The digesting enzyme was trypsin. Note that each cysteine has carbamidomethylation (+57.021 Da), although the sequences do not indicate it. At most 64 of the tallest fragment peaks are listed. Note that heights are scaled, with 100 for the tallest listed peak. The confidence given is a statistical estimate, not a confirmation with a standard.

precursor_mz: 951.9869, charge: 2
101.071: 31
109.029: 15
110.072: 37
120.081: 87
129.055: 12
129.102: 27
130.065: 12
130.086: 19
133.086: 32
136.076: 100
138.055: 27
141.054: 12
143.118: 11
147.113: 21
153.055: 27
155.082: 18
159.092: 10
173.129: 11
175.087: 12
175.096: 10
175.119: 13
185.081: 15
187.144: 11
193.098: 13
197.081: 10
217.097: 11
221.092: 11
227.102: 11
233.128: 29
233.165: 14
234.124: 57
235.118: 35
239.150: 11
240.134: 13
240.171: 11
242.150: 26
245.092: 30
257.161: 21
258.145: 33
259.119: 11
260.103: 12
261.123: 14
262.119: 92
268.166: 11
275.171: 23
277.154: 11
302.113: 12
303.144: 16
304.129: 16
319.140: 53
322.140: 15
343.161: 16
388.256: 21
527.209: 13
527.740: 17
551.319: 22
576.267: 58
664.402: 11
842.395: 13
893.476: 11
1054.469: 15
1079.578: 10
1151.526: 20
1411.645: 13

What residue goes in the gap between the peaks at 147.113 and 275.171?
With a residue mass of 128.059, glutamine (Q) matches the gap of 128.058.

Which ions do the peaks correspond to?
mz,ion
136.076,immonium Y
262.119,b2
120.081,immonium F
234.124,a2
319.140,b3
258.145,y2-NH3
101.071,immonium Q
245.092,b2-NH3
129.102,y1-H2O
242.150,internal LQ
275.171,y2
551.319,y4
257.161,y2-H2O
147.113,y1
388.256,y3
130.086,y1-NH3
304.129,internal GYT-H2O
343.161,internal NDL
322.140,internal GYT
193.098,internal GY-CO
302.113,b3-NH3
277.154,internal LY
664.402,y5
893.476,y7
221.092,internal GY
1079.578,y9

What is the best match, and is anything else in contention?
NFGYTLQSVNDLYIQK
P(correct): 0.99

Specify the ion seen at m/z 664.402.
m/z: 664.402 | Ion: y5 | Description: the last 5 residues (LYIQK), charge 1+

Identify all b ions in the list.
b2 and b3.